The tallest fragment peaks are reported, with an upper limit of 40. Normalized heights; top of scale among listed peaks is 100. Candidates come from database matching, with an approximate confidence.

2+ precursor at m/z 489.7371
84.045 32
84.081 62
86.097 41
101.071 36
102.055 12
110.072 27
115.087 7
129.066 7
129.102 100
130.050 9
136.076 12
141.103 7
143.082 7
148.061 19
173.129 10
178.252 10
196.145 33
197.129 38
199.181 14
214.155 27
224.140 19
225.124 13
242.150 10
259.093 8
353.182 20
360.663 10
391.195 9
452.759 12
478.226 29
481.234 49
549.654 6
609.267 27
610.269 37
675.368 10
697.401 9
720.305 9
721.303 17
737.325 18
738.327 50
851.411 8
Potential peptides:
- QLQMSRSE [99%]
Matched intensity: 37%
From protein: Keratin, type I cytoskeletal 19 (KRT19, P08727)
Position in protein: 288-295
Order taken from the database: Q1-L2, R6-S7
Identified fragments:
84.045 32 imm E-H2O
84.081 62 unknown
86.097 41 imm L/I
101.071 36 a1
102.055 12 imm E
110.072 27 unknown
115.087 7 unknown
129.066 7 unknown
129.102 100 unknown
130.050 9 y1-H2O
136.076 12 unknown
141.103 7 unknown
143.082 7 unknown
148.061 19 y1
173.129 10 unknown
178.252 10 unknown
196.145 33 unknown
197.129 38 unknown
199.181 14 unknown
214.155 27 a2
224.140 19 b2-H2O
225.124 13 b2-NH3
242.150 10 b2
259.093 8 unknown
353.182 20 b3-NH3
360.663 10 unknown
391.195 9 y3
452.759 12 unknown
478.226 29 y4
481.234 49 unknown
549.654 6 unknown
609.267 27 y5
610.269 37 unknown
675.368 10 unknown
697.401 9 unknown
720.305 9 y6-NH3
721.303 17 unknown
737.325 18 y6
738.327 50 unknown
851.411 8 unknown

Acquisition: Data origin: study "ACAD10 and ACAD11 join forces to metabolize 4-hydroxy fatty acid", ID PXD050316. The material is from Homo sapiens. The sample: material: cell lysate affinity pull-down; extract: anti-HA pull-down. Protein digestion was performed with Glu-C. Which instrument and fragmentation? Orbitrap Fusion Lumos and HCD.